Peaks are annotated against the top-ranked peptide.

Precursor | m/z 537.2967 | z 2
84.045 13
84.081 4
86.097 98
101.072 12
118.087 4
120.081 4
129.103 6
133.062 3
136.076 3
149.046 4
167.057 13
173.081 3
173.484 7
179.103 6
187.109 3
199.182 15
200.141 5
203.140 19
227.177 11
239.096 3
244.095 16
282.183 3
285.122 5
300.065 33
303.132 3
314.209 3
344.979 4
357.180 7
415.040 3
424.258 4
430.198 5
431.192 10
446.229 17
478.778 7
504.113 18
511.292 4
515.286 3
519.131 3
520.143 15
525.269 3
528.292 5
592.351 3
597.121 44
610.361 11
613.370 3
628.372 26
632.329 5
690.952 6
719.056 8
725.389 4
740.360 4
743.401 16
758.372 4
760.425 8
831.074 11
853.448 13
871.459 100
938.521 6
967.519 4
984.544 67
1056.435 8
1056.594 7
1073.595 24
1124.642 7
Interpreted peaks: y2 at 203.140, y4 at 446.229, y6 at 632.329, b2 at 227.177, b3 at 314.209, b6 at 628.372, b7 at 743.401, b8 at 871.459, b9 at 984.544, b4-H2O at 424.258, b5-H2O at 511.292, b6-H2O at 610.361, b7-H2O at 725.389, b8-H2O at 853.448, b9-NH3 at 967.519, a2 at 199.182, p-H2O++ at 528.292, p at 1073.595, internal-SV at 187.109, internal-DQ at 244.095, internal-SQS-H2O at 285.122, internal-SQS at 303.132, internal-DQL at 357.180, internal-QSVD at 430.198, immonium Q-NH3 at 84.045, immonium L/I at 86.097, immonium Q at 101.072
Suggested sequence: LLSQSVDQLA
Certainty: 99%
Mods: none
Mass error: +2.2 ppm
Bonds covered: 7 of 9
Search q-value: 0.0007

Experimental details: Sample organism: Homo sapiens. Experimental condition: run type: fraction series; strain: SK-N-MC expressing HLA-A*02:01; material: cells; health: Ewing sarcoma; treatment: untreated; extract: HLA class I peptides (bb7.2 immunoprecipitation); fraction: 8. Digestion protocol: none (no protease). The measurements were made on Orbitrap Fusion.